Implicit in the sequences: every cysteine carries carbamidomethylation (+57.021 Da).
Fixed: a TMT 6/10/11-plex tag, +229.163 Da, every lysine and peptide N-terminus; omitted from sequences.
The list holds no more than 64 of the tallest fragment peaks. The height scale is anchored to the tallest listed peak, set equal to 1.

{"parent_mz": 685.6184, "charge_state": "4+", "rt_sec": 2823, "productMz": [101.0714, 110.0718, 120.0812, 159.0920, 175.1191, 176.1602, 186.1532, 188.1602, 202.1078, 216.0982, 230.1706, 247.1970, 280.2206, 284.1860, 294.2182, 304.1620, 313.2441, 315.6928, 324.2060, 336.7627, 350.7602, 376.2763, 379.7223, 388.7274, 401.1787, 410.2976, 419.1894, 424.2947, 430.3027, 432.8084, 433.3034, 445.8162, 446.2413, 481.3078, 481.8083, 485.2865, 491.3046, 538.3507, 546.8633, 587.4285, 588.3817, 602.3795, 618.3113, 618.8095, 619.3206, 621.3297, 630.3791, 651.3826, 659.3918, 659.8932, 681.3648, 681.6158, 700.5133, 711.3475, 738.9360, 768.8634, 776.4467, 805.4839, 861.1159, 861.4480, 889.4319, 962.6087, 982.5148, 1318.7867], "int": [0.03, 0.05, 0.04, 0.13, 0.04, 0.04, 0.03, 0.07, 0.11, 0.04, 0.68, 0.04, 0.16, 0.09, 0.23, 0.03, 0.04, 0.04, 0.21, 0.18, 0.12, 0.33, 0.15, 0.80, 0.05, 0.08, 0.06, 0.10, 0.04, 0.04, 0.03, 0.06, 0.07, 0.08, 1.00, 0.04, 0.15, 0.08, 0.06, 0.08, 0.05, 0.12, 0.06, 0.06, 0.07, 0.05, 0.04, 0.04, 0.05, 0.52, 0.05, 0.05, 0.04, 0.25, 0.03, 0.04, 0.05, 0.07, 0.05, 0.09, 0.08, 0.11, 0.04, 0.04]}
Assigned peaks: 376.28 -> y1; 491.30 -> y2; 324.21 -> y3(2+); 776.45 -> y4; 388.73 -> y4(2+); 446.24 -> y5(2+); 618.31 -> y8(2+); 711.35 -> y9(2+); 768.86 -> y10(2+); 889.43 -> y12(2+); 587.43 -> b1; 294.22 -> b1(2+); 700.51 -> b2; 350.76 -> b2(2+); 424.29 -> b3(2+); 962.61 -> b4; 481.81 -> b4(2+); 538.35 -> b5(2+); 602.38 -> b6(2+); 1318.79 -> b7; 659.89 -> b7(2+); 982.51 -> b12(2+); 630.38 -> y3-17; 315.69 -> y3-17(2+); 379.72 -> y4-18(2+); 651.38 -> b7-17(2+); 681.36 -> p-17(4+); 216.10 -> SQ internal; 401.18 -> DER internal; 101.07 -> Q immonium; 120.08 -> F immonium; 159.09 -> W immonium; 230.17 -> whole tag; 618.81 -> y8(2+) M+1; 681.62 -> p-17(4+) M+1
First choice: KIFDLQDWSQEDERDK, firm
Modifications: only the fixed ones
Calculated mass: 2738.4484 Da
Precursor mass error: -1.4 ppm
Explained intensity: 76%
Backbone bonds with an ion: 13 of 15
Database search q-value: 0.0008
Source protein: Succinate--CoA ligase [ADP-forming] subunit beta, mitochondrial (Sucla2, Q9Z2I9)
Position in protein: 287-302
Taxon: Mus musculus
Neutral mass: 2738.444 Da
Order not shown by the fragments: S9-E11

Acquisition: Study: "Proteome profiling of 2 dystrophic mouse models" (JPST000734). Organism of origin: Mus musculus. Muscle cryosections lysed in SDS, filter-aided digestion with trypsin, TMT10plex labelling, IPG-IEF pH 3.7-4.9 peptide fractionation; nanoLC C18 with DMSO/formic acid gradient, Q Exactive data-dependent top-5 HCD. Experimental condition: strain: C57BL/6 background; material: tibialis anterior muscle; health: mixed: healthy and Duchenne muscular dystrophy models; multiplexed genotypes: wild type, mdx, mdx52 (3 mice each); fraction: IEF fraction 36. Proteolysis: trypsin. Measured on Q Exactive (HCD).